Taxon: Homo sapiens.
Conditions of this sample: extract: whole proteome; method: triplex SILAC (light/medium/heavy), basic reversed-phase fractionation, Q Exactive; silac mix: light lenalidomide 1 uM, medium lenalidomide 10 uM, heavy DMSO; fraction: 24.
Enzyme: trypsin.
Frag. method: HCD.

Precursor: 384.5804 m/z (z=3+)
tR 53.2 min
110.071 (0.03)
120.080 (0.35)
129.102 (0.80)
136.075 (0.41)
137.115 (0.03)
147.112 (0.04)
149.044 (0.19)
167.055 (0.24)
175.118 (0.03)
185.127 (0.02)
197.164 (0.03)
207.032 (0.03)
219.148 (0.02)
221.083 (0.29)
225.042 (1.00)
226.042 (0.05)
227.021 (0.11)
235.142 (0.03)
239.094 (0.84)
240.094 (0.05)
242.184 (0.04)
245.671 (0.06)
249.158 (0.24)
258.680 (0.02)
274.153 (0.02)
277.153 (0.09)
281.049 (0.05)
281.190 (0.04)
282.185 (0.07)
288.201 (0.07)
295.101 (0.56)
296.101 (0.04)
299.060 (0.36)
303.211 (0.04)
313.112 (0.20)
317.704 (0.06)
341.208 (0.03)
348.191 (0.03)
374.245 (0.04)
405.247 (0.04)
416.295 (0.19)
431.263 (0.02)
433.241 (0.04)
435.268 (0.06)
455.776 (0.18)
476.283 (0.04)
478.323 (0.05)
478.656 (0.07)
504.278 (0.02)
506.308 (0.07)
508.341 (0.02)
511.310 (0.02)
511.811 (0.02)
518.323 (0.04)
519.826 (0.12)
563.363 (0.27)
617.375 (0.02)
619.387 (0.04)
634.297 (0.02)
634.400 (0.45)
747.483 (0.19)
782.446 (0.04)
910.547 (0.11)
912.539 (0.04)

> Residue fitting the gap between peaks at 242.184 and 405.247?
Observed difference: 163.063. Matching residue: tyrosine (Y). Residue mass: 163.063.

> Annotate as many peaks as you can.
| m/z | ion |
|---|---|
| 147.112 | y1 +K |
| 303.211 | y2 +R |
| 416.295 | y3 +L |
| 563.363 | y4 +F |
| 282.185 | y4++ |
| 634.400 | y5 +A |
| 317.704 | y5++ |
| 747.483 | y6 +L |
| 374.245 | y6++ |
| 910.547 | y7 +Y |
| 455.776 | y7++ |
| 519.826 | y8++ +K |
| 242.184 | b2 +LK |
| 405.247 | b3 +Y |
| 129.102 | y1-H2O |
| 617.375 | y5-NH3 |
| 511.310 | y8-NH3++ |
| 348.191 | YLA internal |
| 476.283 | KYLA internal |
| 120.080 | immonium F |
| 136.075 | immonium Y |
| 511.811 | y8-NH3++ 13C |

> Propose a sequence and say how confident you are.
#1 LKYLAFLRK (0.99)

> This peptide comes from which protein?
Large ribosomal subunit protein uL13 (RPL13A, P40429), residues 52 to 60.

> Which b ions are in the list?
b2 and b3.

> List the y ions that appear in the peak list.
y1, y2, y3, y4, y5, y6, y7 and y8.